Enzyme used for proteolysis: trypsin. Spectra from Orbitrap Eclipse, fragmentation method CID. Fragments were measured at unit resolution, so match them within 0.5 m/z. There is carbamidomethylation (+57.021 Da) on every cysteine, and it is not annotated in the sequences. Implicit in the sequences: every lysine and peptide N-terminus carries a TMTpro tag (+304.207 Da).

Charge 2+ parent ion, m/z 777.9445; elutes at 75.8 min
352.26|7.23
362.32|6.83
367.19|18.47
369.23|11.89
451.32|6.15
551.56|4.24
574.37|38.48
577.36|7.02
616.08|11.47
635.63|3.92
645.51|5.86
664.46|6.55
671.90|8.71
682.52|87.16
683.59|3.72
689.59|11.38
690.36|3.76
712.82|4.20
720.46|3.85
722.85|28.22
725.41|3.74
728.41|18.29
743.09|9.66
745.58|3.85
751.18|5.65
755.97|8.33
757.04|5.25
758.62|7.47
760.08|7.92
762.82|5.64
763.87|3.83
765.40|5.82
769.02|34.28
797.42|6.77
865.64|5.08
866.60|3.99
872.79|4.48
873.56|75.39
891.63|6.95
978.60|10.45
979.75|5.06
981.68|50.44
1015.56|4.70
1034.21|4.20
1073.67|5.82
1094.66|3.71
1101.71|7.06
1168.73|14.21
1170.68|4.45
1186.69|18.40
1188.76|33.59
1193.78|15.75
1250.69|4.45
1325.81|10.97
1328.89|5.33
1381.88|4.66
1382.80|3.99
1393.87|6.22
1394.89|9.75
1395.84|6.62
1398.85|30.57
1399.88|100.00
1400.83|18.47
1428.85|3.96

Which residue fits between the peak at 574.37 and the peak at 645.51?
The step is 71.14; alanine (A) has residue mass 71.04 and matches it.

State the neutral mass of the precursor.
The m/z less the proton mass (1.00728), all multiplied by 2, is 1553.874 Da.

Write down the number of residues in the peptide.
The peptide is 12 residues long.

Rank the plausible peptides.
GPDALDLSLPPR [almost certain, 99%]

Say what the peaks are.
352.26 -> y3-NH3 | 362.32 -> b1 | 369.23 -> y3 | 574.37 -> b3 | 645.51 -> b4 | 664.46 -> y6-H2O | 682.52 -> y6 | 683.59 -> y6 M+1 | 758.62 -> b5 | 769.02 -> p-H2O 2+ | 873.56 -> b6 | 981.68 -> y9 | 1073.67 -> b8 | 1168.73 -> b9-H2O | 1186.69 -> b9 | 1193.78 -> y11

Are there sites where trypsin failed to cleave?
None present.